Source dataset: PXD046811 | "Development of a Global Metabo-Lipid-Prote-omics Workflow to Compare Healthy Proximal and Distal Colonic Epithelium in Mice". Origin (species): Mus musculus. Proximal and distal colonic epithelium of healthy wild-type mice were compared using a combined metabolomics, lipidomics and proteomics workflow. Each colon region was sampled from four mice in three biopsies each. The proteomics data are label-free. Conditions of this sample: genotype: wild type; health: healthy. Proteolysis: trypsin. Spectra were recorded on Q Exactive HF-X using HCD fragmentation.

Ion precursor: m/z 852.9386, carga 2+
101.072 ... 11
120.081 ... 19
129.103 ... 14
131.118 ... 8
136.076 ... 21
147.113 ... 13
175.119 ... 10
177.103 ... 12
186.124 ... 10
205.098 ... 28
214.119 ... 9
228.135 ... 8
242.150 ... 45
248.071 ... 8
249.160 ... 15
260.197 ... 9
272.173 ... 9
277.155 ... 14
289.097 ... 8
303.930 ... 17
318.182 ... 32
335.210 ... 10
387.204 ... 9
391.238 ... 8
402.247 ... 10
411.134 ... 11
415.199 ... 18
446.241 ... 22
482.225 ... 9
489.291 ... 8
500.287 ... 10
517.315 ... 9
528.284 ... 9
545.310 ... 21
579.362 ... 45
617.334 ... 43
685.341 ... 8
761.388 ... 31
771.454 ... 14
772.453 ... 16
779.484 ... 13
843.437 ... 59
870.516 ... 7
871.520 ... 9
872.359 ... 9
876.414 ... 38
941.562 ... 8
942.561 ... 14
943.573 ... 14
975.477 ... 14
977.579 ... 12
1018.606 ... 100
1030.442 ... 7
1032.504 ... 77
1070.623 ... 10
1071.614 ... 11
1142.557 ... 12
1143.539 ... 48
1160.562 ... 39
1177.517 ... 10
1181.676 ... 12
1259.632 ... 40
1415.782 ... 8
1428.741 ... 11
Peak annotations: y1 +K at 147.113 | y2 +L at 260.197 | y3 +M at 391.238 | y5 +PE at 617.334 | y7 +GS at 761.388 | y8 +D at 876.414 | y9 +V at 975.477 | y10 +G at 1032.504 | y11 +Q at 1160.562 | y12 +V at 1259.632 | b2 +GF at 205.098 | b3 +L at 318.182 | b4 +Q at 446.241 | b5 +V at 545.310 | y1-H2O at 129.103 | y11-H2O at 1142.557 | y11-NH3 at 1143.539 | y13-H2O(2+) at 685.341 | b5-NH3 at 528.284 | a2 at 177.103 | a5 at 517.315 | QV internal at 228.135 | LQ internal at 242.150 | imm. Q at 101.072 | imm. F at 120.081
Sequences that fit:
1) GFLQVQGVDGSPEMLK | 0.99
Mods: none
Formula: C75H121N19O24S
Share of listed intensity explained: 50%
Bonds covered: 12 of 15
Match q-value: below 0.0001
Neutral mass: 1703.863 Da
Residues the ladder does not order: G1-F2, G10-S11, P12-E13